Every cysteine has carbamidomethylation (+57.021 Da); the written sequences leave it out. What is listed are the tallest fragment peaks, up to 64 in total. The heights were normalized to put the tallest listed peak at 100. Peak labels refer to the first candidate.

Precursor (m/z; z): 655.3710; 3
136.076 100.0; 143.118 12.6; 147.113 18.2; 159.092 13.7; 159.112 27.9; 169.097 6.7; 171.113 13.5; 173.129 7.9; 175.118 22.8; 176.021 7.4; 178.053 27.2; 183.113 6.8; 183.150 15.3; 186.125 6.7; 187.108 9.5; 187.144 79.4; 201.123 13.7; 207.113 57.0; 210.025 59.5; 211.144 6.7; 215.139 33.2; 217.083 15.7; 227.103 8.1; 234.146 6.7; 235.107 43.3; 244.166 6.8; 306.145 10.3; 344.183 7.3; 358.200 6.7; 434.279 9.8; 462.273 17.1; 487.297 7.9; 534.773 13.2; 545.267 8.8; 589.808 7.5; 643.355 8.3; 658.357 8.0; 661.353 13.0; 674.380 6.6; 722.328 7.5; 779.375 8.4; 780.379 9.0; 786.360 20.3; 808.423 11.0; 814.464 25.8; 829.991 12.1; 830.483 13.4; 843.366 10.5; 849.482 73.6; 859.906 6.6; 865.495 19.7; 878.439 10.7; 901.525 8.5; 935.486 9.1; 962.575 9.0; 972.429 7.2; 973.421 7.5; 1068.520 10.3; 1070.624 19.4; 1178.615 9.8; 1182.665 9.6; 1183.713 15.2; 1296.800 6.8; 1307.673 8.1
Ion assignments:
ion	m/z
imm(Y)	136.076
y1	147.113
y4-17^2	201.123
a2	207.113
b2	235.107
b3	306.145
y8	814.464
y16^2	829.991
y17^2	865.495
y11	1070.624
y12	1183.713
y13	1296.800
Leading candidate: YAAFNTLLGAKPIEGATVK (confidence 0.90)
Formula: C91H146N22O26 | Monoisotopic mass: 1963.0779 Da | Precursor mass error: +6.8 ppm | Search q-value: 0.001 | Neutral mass: 1963.091 Da | Residues the ladder does not order: Y1-A2, F4-T6, G9-K11, P12-V18

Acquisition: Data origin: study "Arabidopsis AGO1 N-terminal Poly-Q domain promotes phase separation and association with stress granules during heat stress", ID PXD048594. The sample is from Arabidopsis thaliana. Conditions of this sample: material: seedlings, GFP immunoprecipitate. Cleaved with trypsin. Instrument for these spectra: Q Exactive Plus.